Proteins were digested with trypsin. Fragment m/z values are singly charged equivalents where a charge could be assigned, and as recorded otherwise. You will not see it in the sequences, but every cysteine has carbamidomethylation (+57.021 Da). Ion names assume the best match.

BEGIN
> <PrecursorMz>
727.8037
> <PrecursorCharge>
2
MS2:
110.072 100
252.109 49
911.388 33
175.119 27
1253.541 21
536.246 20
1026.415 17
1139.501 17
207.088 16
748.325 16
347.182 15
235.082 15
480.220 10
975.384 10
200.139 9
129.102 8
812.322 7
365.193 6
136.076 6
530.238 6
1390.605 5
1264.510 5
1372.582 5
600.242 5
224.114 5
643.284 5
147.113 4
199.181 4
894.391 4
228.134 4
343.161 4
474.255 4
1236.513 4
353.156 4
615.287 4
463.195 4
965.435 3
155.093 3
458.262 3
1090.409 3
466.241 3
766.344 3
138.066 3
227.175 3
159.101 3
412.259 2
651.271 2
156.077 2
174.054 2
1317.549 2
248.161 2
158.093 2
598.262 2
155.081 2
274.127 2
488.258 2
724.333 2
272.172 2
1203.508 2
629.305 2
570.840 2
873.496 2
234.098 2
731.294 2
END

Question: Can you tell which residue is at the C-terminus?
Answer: Residue: arginine (R).

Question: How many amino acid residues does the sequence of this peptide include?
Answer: 11 amino acid residues.

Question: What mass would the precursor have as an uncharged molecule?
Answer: Neutral mass: 1453.593 Da; formula: (m/z − 1.00728) × 2.

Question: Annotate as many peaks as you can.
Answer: 110.072 imm. H, 136.076 imm. Y, 158.093 y1-NH3, 175.119 y1, 200.139 internal NI-CO, 224.114 a2, 228.134 internal NI, 234.098 b2-H2O, 235.082 b2-NH3, 252.109 b2, 343.161 internal NID, 347.182 b3-H2O, 365.193 b3, 463.195 b4-NH3, 480.220 b4, 536.246 y4-CH4SO, 600.242 y4, 615.287 a5, 643.284 b5, 651.271 y5-CH4SO, 748.325 y6-CH4SO, 812.322 y6, 911.388 y7-CH4SO, 975.384 y7, 1026.415 y8-CH4SO, 1090.409 y8, 1139.501 y9-CH4SO, 1203.508 y9, 1253.541 y10-CH4SO, 1317.549 y10

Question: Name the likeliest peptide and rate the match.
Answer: HNIDYPDM[Oxidation]YDR (0.99)

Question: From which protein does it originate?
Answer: Nucleolar complex protein 4 homolog (LOC118262295, A0A2H1WWW0, Spodoptera frugiperda), residues 315 to 325 (not unique: other genes encoding it, 1).

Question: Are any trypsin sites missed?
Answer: None were missed.

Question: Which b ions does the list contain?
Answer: b2, b3, b4 and b5.